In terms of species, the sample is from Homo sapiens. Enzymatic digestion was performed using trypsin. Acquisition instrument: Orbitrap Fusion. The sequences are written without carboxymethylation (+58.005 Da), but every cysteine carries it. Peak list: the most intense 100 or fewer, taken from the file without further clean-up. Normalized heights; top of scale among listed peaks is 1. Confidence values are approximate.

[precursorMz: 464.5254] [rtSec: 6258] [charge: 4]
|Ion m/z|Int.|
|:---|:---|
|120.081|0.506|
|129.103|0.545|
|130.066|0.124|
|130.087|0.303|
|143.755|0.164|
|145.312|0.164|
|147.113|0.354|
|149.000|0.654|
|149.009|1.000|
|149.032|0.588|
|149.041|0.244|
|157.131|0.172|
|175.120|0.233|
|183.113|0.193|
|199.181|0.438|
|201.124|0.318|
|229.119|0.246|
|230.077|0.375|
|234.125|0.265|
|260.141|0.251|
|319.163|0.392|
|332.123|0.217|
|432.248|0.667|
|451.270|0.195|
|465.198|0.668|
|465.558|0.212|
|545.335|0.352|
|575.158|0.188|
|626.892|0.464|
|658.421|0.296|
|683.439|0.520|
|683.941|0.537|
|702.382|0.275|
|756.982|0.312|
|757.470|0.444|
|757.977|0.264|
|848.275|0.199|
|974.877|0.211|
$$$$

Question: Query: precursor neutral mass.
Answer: Computed: 1854.072 Da. Method: (m/z − 1.00728) × 4.

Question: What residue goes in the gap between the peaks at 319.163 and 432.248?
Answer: Here the gap is 113.085, a match for leucine or isoleucine (L/I) with its residue mass of 113.084.

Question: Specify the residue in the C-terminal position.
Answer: Residue: lysine (K).

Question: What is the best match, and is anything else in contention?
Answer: LDNFINRPVKLIIGDK (99%)

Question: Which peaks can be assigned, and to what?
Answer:
| m/z | ion |
|---|---|
| 147.113 | y1 |
| 319.163 | y3 |
| 432.248 | y4 |
| 545.335 | y5 |
| 658.421 | y6 |
| 626.892 | y11^2+ |
| 683.439 | y12^2+ |
| 756.982 | y13^2+ |
| 229.119 | b2 |
| 129.103 | y1-H2O |
| 130.087 | y1-NH3 |
| 201.124 | a2 |
| 120.081 | imm F |
| 683.941 | y12^2+ isotope |